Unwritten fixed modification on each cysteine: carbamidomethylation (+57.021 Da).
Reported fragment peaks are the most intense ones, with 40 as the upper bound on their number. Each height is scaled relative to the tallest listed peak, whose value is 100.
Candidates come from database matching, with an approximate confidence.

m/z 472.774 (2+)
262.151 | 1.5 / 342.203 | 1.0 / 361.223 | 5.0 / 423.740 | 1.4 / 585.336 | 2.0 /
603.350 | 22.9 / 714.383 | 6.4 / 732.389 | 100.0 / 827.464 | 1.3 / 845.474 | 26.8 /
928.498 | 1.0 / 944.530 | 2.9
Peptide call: VLEEIVSR
Chance of being right: 99%
Mods: none
Peak assignments: 262.151 (y2), 361.223 (y3), 603.350 (y5), 732.389 (y6), 845.474 (y7), 342.203 (b3), 585.336 (y5-18), 714.383 (y6-18), 827.464 (y7-18)

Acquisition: The sample was prepared from Phytophthora nicotianae. Sample details: material: zoospore cell body membrane fraction; time: zoospore stage; medium: V8 liquid medium, then 2% water agar for 7 days, zoospores released in water; extract: membrane-enriched (Mem-PER), SDS-PAGE gel band in-gel tryptic digest. Cleaved with trypsin. Mass spectrometer used: timsTOF Pro.